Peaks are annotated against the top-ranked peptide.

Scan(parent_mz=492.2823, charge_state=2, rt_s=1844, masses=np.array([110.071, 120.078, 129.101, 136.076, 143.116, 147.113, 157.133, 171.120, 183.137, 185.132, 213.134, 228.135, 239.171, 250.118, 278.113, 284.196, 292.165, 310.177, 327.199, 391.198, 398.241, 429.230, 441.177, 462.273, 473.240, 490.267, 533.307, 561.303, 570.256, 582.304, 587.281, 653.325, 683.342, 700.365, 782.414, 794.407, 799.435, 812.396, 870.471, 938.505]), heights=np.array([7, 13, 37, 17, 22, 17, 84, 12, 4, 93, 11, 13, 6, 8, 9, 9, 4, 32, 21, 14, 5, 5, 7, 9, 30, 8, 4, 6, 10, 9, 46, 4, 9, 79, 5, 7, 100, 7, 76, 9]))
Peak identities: y1 +K 147.11; y2 +Y 310.18; y3 +Y 473.24; y4 +N 587.28; y5 +L 700.37; y6 +V 799.44; y7 +A 870.47; b3 +LAV 284.20; y1-18 129.10; y2-18 292.17; y4-17 570.26; y5-17 683.34; y6-17 782.41; a2 157.13; internal-LN 228.14; internal-NY-28 250.12; internal-NY 278.11; internal-LNY 391.20; internal-AVLN 398.24; internal-NYY 441.18; internal-VLNY 490.27; imm(Y) 136.08
Match: LAVLNYYK (0.99)
Elemental formula: C48H74N10O12
Monoisotopic mass: 982.5488 Da
Mass error: +1.3 ppm
Explained intensity: 71%
Bond coverage: 7 of 7
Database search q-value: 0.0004
Observed mass: 982.550 Da

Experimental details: Protein digestion was performed with trypsin.